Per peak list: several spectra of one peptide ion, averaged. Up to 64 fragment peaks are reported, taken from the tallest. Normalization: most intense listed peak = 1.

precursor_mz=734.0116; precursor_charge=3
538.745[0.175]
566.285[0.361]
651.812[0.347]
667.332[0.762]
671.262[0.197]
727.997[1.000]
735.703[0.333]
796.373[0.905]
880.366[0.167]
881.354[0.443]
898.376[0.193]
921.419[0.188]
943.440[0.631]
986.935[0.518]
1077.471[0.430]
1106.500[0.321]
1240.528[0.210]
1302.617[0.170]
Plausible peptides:
1. QVMEAMHAPVYFETYEVR, probable
Monoisotopic mass: 2199.0129 Da | Share of listed intensity explained: 93% | Cleavages seen: 8 of 17
Annotated peaks: 538.745 b10-H2O++, 566.285 y4, 651.812 y10++, 667.332 y5, 727.997 precursor-H2O+++, 796.373 y6, 880.366 b8-H2O, 881.354 b8-NH3, 898.376 b8, 921.419 y15++, 943.440 y7, 986.935 y16++, 1077.471 b10-NH3, 1106.500 y8, 1240.528 b11-NH3, 1302.617 y10

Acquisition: In terms of species, the sample is from Zea mays. The data were collected using CID fragmentation.